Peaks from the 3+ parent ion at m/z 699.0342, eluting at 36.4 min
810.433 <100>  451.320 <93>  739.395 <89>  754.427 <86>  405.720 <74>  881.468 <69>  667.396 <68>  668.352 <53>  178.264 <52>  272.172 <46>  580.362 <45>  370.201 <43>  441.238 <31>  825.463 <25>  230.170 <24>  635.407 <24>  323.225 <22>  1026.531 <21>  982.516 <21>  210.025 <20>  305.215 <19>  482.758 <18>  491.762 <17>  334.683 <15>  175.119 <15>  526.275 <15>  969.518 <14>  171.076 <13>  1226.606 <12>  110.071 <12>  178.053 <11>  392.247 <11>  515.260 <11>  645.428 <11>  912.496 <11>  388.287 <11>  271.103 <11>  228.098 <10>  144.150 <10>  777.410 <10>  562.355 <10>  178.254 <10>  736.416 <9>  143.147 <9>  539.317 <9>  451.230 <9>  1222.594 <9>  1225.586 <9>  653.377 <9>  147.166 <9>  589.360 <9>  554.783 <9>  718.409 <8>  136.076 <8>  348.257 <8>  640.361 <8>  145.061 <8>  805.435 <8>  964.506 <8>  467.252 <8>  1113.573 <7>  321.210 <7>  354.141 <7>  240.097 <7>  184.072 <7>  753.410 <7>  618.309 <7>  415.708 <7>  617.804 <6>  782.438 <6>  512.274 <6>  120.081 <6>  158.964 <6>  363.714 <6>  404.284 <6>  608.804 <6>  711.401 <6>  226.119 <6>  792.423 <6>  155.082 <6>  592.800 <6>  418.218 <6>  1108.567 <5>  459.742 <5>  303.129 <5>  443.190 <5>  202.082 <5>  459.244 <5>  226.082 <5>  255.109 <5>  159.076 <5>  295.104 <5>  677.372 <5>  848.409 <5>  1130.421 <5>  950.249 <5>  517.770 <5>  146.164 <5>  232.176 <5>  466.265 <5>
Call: (+304.21)-SFEAAATSGGSASSEK(+304.21) (99%)
Modifications: a TMTpro tag on the N-terminus and a TMTpro tag on K16
Intensity explained: 50%
Bonds covered: 15 of 15
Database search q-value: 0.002
Protein's organism: Mus musculus
Annotation: {"451.320": "y1", "580.362": "y2", "667.396": "y3", "754.427": "y4", "825.463": "y5", "912.496": "y6", "969.518": "y7", "1026.531": "y8", "1113.573": "y9", "392.247": "b1", "539.317": "b2", "668.352": "b3", "739.395": "b4", "810.433": "b5", "881.468": "b6", "982.516": "b7", "562.355": "y2-18", "736.416": "y4-18", "792.423": "b5-18", "964.506": "b7-18", "1108.567": "b9-18", "640.361": "a3", "711.401": "a4", "782.438": "a5", "145.061": "internal-SG", "159.076": "internal-SA", "184.072": "internal-SGG-18", "202.082": "internal-SGG", "303.129": "internal-TSGG", "120.081": "immonium F", "305.215": "tag ion"}

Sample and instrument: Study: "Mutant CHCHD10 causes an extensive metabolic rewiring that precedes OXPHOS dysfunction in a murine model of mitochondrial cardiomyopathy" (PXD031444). The sample comes from Mus musculus. The sample: material: heart. The peptides result from digestion with trypsin. Fragmentation was carried out by HCD, with Orbitrap Fusion Lumos as the instrument.